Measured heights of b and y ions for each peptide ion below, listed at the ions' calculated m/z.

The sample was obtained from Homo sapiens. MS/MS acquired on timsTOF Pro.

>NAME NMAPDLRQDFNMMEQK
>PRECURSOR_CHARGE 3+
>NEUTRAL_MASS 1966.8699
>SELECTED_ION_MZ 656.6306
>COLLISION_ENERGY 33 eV
m/z	Abundance	label
246.091	0.649	b2
275.171	0.839	y2
317.128	0.547	b3
535.254	0.525	y4
594.777	0.701	b10(2+)
663.800	0.613	y10(2+)
720.342	0.569	y11(2+)
777.856	0.927	y12(2+)
780.338	0.555	y6
826.382	1.000	y13(2+)
861.901	0.745	y14(2+)
927.406	0.401	y7
927.421	0.628	y15(2+)

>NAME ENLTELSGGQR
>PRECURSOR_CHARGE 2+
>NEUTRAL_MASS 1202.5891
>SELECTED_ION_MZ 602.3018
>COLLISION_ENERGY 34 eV
m/z	Abundance	label
357.177	0.595	b3
417.220	0.128	y4
458.225	1.000	b4
504.252	0.392	y5
617.337	0.392	y6
847.427	0.257	y8
960.511	0.527	y9

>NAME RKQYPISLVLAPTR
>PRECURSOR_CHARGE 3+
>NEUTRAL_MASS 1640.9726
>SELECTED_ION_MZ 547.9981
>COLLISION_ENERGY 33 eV
m/z	Abundance	label
337.193	0.545	b5(2+)
413.262	1.000	b3
444.257	0.709	y4
493.793	0.900	b8(2+)
557.341	0.854	y5
656.409	0.718	y6
769.493	0.873	y7
786.462	0.336	b6
856.525	0.563	y8
873.494	0.700	b7
969.609	0.191	y9
986.578	0.582	b8

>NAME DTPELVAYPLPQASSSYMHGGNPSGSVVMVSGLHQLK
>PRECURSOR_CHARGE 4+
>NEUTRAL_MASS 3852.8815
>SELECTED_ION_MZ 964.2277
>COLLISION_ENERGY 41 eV
m/z	Abundance	label
443.177	1.000	b4
525.314	0.308	y4
556.261	0.599	b5
655.330	0.686	b6
726.367	0.186	b7
782.452	0.424	y7
883.965	0.518	y18(2+)
889.430	0.483	b8
952.494	0.599	y19(2+)
1012.561	0.401	y9
1044.491	0.657	b19(2+)
1099.546	0.291	y21(2+)
1111.629	0.227	y10
1230.094	0.390	y24(2+)

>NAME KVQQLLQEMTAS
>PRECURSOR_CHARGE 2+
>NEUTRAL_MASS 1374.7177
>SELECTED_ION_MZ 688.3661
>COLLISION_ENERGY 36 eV
m/z	Abundance	label
484.288	0.984	b4
597.372	0.631	b5
710.456	1.000	b6
838.515	0.508	b7
967.557	0.831	b8

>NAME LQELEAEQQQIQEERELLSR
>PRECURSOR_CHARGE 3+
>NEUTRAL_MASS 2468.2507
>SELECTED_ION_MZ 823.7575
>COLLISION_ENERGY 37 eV
m/z	Abundance	label
242.150	0.647	b2
371.193	0.993	b3
484.277	0.662	b4
516.278	0.890	y8(2+)
684.356	0.382	b6
773.463	0.390	y6
813.399	0.448	b7
828.937	0.471	y13(2+)
893.458	0.654	y14(2+)
928.977	0.713	y15(2+)
941.457	0.500	b8
993.498	0.390	y16(2+)
1050.040	0.566	y17(2+)
1114.561	1.000	y18(2+)
1178.591	0.721	y19(2+)

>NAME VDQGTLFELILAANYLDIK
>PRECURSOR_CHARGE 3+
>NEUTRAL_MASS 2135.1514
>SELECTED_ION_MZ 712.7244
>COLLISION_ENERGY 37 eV
m/z	Abundance	label
343.161	0.185	b3
375.224	0.387	y3
488.308	0.474	y4
614.314	0.491	b6
651.371	0.462	y5
761.383	0.191	b7
765.414	0.480	y6
836.451	1.000	y7
890.425	0.376	b8
907.488	0.954	y8
1003.509	0.387	b9
1020.572	0.393	y9
1116.594	0.312	b10
1133.656	0.358	y10
1246.741	0.197	y11

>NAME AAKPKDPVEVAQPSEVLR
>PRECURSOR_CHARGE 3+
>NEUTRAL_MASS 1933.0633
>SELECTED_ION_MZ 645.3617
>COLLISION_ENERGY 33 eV
m/z	Abundance	label
387.271	0.354	y3
404.240	1.000	b8(2+)
468.761	0.617	b9(2+)
496.324	0.347	b5
516.314	0.794	y4
518.295	0.752	b10(2+)
603.346	0.468	y5
611.351	0.688	b6
700.399	0.787	y6
828.457	0.383	y7
899.495	0.192	y8
998.563	0.220	y9
1035.583	0.461	b10
1106.620	0.199	b11
1127.605	0.213	y10

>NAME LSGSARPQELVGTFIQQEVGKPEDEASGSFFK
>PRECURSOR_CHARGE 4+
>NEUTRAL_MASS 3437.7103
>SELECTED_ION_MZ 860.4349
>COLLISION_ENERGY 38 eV
m/z	Abundance	label
201.123	0.616	b2
441.250	0.968	y3
520.280	0.728	b10(2+)
607.272	0.832	y11(2+)
648.849	1.000	b13(2+)
672.335	0.280	y6
699.830	0.344	y13(2+)
722.383	0.776	b14(2+)
743.372	0.400	y7
797.426	0.288	b8
813.886	0.512	y15(2+)
877.915	0.688	y16(2+)
998.487	0.448	y18(2+)
1039.553	0.384	b10
1072.021	0.504	y19(2+)
1138.621	0.176	b11
1151.055	0.608	y21(2+)
1195.643	0.408	b12
1200.589	0.624	y22(2+)
1213.537	0.424	y11

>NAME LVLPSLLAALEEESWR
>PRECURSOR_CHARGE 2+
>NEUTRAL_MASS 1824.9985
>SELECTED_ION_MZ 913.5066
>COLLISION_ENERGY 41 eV
m/z	Abundance	label
213.160	0.745	b2
326.244	0.377	b3
361.198	0.292	y2
423.297	0.340	b4
448.230	0.241	y3
510.329	0.439	b5
577.273	0.533	y4
623.413	0.571	b6
706.315	0.231	y5
736.497	0.562	b7
807.534	0.755	b8
835.358	1.000	y6
878.571	0.387	b9
948.442	0.410	y7
991.655	0.509	b10
1019.479	0.642	y8
1090.516	0.321	y9
1120.698	0.264	b11
1203.600	0.453	y10
1316.684	0.217	y11
1403.717	0.208	y12
1500.769	0.363	y13
1613.853	0.278	y14

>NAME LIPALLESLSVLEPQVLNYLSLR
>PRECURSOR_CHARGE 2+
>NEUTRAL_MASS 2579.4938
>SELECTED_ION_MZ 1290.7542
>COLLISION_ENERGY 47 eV
m/z	Abundance	label
375.235	1.000	y3
395.265	0.588	b4
488.319	0.268	y4
621.433	0.484	b6
651.382	0.516	y5
750.476	0.366	b7
765.425	0.170	y6
837.508	0.909	b8
878.509	0.523	y7
950.592	0.157	b9
1037.624	0.412	b10
1136.693	0.359	b11
1202.689	0.542	y10
1249.777	0.386	b12
1331.732	0.373	y11
1378.819	0.412	b13
1444.816	0.268	y12
1630.916	0.294	y14

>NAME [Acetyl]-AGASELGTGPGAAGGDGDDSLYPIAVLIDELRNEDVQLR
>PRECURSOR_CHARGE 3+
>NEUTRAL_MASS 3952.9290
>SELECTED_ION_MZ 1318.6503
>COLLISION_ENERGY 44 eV
m/z	Abundance	label
329.146	0.614	b4
416.262	0.524	y3
458.188	0.481	b5
571.272	1.000	b6
628.294	0.360	b7
630.357	0.413	y5
693.852	0.651	y11(2+)
729.341	0.793	b8
786.363	0.275	b9
806.936	0.428	y13(2+)
891.989	0.323	y15(2+)
940.437	0.323	b11
997.057	0.423	y17(2+)
1011.474	0.048	b12
1082.511	0.291	b13
1322.185	0.339	y23(2+)
1408.209	0.212	y25(2+)
1436.720	0.524	y26(2+)
1472.238	0.360	y27(2+)
1584.794	0.481	y30(2+)
1613.305	0.238	y31(2+)